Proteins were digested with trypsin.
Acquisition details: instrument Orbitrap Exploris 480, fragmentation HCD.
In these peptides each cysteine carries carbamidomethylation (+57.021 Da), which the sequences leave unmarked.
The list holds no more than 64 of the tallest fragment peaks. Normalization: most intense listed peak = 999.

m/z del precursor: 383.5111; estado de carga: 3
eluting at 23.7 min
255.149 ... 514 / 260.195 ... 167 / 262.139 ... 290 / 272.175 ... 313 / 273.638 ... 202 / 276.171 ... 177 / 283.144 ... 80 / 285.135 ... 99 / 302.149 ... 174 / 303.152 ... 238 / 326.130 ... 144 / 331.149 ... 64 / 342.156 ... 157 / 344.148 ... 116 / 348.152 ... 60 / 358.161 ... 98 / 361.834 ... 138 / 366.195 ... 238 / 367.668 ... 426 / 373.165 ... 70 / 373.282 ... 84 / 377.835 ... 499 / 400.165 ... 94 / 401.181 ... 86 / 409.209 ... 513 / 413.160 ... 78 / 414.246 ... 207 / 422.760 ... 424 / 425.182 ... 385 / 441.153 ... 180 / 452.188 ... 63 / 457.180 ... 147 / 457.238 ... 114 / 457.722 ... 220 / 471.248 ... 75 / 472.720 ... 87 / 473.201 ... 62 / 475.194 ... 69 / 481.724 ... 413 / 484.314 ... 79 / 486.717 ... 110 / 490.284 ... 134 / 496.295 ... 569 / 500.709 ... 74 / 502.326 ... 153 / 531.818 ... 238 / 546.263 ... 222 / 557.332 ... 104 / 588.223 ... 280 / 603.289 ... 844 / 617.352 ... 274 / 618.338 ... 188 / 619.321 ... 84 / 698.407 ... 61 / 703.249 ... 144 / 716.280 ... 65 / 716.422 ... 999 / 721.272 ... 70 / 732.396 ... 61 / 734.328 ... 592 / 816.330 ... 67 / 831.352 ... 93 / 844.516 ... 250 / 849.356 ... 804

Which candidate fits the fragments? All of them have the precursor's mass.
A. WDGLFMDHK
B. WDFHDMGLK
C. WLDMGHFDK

(C)
Matches (b and y ions) = 1 for A, 2 for B and 11 for C.

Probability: 0.99
Annotated peaks:
603.29 y5
849.36 y7
734.33 y6
409.21 y3
377.84 p-NH3^3
367.67 y6^2
481.72 y8^2
425.18 y7^2
272.18 a2
262.14 y2
546.26 y4
273.64 y4^2
441.15 internal DMGH
302.15 y5^2
342.16 internal GHF
457.18 internal GHFD
326.13 internal MGH
285.14 internal HF
831.35 y7-H2O
472.72 y8-H2O^2